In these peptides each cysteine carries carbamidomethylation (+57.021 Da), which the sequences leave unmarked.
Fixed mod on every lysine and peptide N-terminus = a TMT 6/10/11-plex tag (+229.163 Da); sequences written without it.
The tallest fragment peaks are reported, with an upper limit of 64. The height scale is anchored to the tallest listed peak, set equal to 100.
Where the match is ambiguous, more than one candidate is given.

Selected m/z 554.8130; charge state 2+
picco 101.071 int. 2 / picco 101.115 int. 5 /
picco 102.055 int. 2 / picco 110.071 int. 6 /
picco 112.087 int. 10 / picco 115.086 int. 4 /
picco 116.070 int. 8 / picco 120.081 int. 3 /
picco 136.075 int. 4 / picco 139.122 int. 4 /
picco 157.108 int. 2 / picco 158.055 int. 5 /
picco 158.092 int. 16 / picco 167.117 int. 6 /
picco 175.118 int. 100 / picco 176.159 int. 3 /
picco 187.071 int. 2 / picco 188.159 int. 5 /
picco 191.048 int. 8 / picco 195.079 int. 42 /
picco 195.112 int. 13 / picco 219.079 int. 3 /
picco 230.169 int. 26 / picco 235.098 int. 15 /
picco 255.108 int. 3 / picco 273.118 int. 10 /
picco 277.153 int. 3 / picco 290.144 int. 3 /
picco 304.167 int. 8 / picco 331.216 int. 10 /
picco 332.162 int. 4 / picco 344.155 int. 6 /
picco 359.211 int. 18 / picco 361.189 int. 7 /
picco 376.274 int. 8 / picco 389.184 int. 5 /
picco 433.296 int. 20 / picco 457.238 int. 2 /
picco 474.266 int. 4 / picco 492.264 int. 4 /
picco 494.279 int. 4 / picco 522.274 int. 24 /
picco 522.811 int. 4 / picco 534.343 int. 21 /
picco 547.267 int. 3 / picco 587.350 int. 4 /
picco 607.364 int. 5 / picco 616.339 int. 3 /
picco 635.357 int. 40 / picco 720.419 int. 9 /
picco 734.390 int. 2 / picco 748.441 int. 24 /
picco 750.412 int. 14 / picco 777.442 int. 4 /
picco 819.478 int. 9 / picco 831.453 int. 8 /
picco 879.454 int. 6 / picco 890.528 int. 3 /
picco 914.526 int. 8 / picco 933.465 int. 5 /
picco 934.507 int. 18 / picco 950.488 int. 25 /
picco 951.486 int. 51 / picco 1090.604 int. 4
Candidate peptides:
- EYLLADR (confidence 99%)
Modifications: only the fixed ones | Calculated monoisotopic mass: 1107.6127 Da | Bonds covered: 6 of 6 | Precursor neutral mass: 1107.611 Da | Residues whose order the peaks leave open: none
Fragment ions: imm E 102.06, imm R-NH3 112.09, imm Y 136.08, y1-H2O 157.11, y1-NH3 158.09, y1 175.12, internal AD 187.07, tag ion 230.17, y2-NH3 273.12, internal YL 277.15, y2 290.14, a1 331.22, y3-NH3 344.16, b1 359.21, y4-NH3 457.24, y4 474.27, a2 494.28, b2 522.27, y5 587.35, a3 607.36, b3 635.36, b4 748.44, y6 750.41, b5 819.48, b6 934.51

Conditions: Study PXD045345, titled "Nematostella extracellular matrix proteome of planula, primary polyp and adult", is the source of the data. Taxonomy: Nematostella vectensis. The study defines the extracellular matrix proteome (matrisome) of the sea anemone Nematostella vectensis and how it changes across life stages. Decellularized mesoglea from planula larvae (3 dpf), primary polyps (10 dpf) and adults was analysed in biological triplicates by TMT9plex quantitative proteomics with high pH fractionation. Sample conditions: material: decellularized mesoglea (extracellular matrix). enzyme=trypsin. Which instrument? Q Exactive.